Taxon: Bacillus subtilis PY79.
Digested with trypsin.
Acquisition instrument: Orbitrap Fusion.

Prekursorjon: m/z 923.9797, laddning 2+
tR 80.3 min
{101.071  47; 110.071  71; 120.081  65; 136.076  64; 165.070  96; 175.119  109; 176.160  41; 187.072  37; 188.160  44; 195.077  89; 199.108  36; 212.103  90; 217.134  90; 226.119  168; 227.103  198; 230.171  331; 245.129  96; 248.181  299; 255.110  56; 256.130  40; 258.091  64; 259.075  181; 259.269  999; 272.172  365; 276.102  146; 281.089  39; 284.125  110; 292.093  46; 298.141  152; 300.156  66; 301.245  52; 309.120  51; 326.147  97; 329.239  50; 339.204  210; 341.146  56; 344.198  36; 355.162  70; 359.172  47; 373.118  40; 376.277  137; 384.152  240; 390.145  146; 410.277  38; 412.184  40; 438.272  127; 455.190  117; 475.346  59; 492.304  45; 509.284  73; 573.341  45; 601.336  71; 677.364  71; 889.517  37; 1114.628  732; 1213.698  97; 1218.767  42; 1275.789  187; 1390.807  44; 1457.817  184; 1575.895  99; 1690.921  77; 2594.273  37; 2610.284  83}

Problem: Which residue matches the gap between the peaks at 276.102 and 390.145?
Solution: With a residue mass of 114.043, asparagine (N) matches the gap of 114.043.

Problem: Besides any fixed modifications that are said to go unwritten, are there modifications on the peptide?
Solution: Yes. On the peptide: oxidation on M1.

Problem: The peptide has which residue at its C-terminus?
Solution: R, that is, arginine.

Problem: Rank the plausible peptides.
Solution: M[+15.9949]QNPFVPQLVYIEPR (99%)

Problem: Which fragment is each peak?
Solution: 1114.628 = y(9), 272.172 = y(2), 339.204 = int PQL, 1457.817 = y(12), 259.075 = b(2)-NH3, 390.145 = b(3), 276.102 = b(2), 438.272 = int VPQL, 175.119 = y(1), 1213.698 = y(10), 326.147 = b(3)-CH4SO, 212.103 = b(2)-CH4SO, 601.336 = int PQLVY, 677.364 = y(5), 120.081 = imm(F), 136.076 = imm(Y), 258.091 = b(2)-H2O, 359.172 = int NPF, 101.071 = imm(Q), 373.118 = b(3)-NH3, 889.517 = y(7), 344.198 = int PFV

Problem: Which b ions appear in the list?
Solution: b2 and b3.

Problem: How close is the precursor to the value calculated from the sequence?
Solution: theoretical_mz=923.9796; error=+0.1 ppm.

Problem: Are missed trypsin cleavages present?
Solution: No missed sites.